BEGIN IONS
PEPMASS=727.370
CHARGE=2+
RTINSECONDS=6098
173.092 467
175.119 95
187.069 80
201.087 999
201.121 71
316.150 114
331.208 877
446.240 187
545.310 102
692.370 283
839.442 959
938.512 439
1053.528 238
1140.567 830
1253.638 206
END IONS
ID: AEISDVFFVDGVR [99%]
Measured neutral mass: 1452.725 Da
Order not shown by the fragments: A1-E2, G11-V12
Peak labels: b2 201.087, y7 839.442, y3 331.208, y10 1140.567, a2 173.092, y8 938.512, y6 692.370, y9 1053.528, y11 1253.638, y4 446.240, int ISD 316.150, y5 545.310, y1 175.119

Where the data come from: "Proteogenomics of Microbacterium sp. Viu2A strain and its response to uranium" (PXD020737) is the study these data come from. Sampled organism(s): Microbacterium sp. Conditions of this sample: strain: Viu2A. Digestion of the proteins employed trypsin. Acquisition was done on Q Exactive HF.